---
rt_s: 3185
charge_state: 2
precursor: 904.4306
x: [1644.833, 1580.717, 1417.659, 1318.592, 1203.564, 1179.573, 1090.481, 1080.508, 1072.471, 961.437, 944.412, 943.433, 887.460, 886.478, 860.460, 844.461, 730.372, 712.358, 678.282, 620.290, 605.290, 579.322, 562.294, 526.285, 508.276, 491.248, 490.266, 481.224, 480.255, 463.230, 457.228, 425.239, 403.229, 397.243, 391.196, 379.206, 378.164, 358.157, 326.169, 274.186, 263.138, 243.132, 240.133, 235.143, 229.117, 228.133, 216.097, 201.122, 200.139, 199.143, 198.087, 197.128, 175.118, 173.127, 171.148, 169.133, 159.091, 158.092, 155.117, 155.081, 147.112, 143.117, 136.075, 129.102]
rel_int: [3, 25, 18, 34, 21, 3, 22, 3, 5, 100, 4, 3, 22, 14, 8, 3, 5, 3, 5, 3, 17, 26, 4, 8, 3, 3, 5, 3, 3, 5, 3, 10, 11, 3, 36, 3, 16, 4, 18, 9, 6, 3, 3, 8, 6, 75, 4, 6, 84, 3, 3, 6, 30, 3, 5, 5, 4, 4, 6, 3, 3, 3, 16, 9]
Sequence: (cam)-AVYVDLEPSVC(cam)DEVR [75%]; else something unlisted [25%]
Neutral mass: 1806.847 Da
Assignments:
961.437 → y8
200.139 → a2
228.133 → b2
391.196 → b3
1318.592 → y11
175.118 → y1
1580.717 → y13
1090.481 → y9
1203.564 → y10
1417.659 → y12
605.290 → b5
378.164 → internal YVD
136.075 → immonium Y
403.229 → y3
274.186 → y2
235.143 → internal VY-CO
229.117 → internal DL
263.138 → internal VY
201.122 → internal DL-CO
490.266 → b4
678.282 → y5
1072.471 → y9-H2O
944.412 → y8-NH3
158.092 → y1-NH3
358.157 → internal DLE
943.433 → y8-H2O
481.224 → y8^2
491.248 → internal YVDL
457.228 → internal VDLE
243.132 → internal LE

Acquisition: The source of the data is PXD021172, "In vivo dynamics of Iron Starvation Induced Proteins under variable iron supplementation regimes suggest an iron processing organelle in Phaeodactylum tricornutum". The sample originates from Phaeodactylum tricornutum. Sample conditions: material: cells. Proteolysis: trypsin. The instrument was Q Exactive Plus.